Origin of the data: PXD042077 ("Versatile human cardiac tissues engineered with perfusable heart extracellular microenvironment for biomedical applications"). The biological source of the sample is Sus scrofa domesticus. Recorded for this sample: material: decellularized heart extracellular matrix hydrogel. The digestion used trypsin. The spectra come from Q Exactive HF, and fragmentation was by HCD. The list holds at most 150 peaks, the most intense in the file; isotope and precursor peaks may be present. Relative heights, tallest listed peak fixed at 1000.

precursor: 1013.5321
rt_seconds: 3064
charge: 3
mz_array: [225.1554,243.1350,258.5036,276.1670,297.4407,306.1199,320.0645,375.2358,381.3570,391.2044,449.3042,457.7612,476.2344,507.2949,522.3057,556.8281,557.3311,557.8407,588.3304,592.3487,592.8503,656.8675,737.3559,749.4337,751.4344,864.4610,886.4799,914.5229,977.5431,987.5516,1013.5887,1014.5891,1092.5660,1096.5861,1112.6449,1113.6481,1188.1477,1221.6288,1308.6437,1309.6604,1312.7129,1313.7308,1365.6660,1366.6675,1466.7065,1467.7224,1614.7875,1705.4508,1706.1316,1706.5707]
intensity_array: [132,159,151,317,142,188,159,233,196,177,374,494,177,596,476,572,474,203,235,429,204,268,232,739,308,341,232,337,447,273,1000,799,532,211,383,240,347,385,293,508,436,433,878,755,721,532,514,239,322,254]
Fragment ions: 243.1350 int(EL), 276.1670 y2, 375.2358 y3, 457.7612 b7^2, 507.2949 b8^2, 522.3057 y4, 556.8281 b9^2, 557.3311 b9^2 13C, 592.3487 b10^2, 592.8503 b10^2 13C, 656.8675 b11^2, 749.4337 y6, 751.4344 b6, 864.4610 y7, 914.5229 b7, 977.5431 y8, 1092.5660 y9, 1112.6449 b9, 1113.6481 b9 13C, 1221.6288 y10, 1308.6437 y11, 1312.7129 b11, 1365.6660 y12, 1366.6675 y12 13C, 1466.7065 y13, 1467.7224 y13 13C
Plausible peptides: {"(cam)-KLQPNLYVVAELFTGSEDLDNIFVTR": "60%"}
Measured neutral mass: 3037.574 Da